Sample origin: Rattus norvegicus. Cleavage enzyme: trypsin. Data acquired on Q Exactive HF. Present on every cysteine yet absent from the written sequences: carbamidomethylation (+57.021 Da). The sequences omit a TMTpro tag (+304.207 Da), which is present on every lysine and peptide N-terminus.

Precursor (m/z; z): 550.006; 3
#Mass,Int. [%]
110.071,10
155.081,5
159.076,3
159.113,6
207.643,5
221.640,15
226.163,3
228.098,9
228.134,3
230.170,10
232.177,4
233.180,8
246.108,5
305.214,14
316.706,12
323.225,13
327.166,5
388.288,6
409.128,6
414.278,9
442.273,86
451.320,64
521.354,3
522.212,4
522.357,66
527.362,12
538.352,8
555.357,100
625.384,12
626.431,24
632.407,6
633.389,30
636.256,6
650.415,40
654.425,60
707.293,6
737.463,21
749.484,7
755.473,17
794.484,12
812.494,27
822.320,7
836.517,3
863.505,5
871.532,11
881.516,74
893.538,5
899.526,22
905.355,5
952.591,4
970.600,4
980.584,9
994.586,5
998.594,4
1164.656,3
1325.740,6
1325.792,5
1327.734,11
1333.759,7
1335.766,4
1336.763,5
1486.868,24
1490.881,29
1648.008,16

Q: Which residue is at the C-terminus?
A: K (lysine).

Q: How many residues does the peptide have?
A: 10 amino acid residues.

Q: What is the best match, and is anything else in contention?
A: HLVTGSVQAK
Reliability: 99%
Other possibilities: none found

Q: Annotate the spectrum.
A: 110.07 [H immonium]; 159.08 [int(TG)]; 221.64 [b1^2]; 226.16 [y1^2]; 228.10 [int(TGS-18)]; 228.13 [int(VQ)]; 246.11 [int(TGS)]; 305.21 [whole tag]; 414.28 [a1]; 442.27 [b1]; 451.32 [y1]; 522.36 [y2]; 527.36 [a2]; 555.36 [b2]; 626.43 [a3]; 632.41 [y3-18]; 633.39 [y3-17]; 650.42 [y3]; 654.43 [b3]; 737.46 [b4-18]; 749.48 [y4]; 755.47 [b4]; 794.48 [b5-18]; 812.49 [b5]; 836.52 [y5]; 871.53 [a6]; 881.52 [b6-18]; 893.54 [y6]; 899.53 [b6]; 970.60 [a7]; 980.58 [b7-18]; 994.59 [y7]; 998.59 [b7]; 1648.01 [p]

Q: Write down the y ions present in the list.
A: y1, y2, y3, y4, y5, y6 and y7.

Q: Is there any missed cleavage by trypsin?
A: It has none.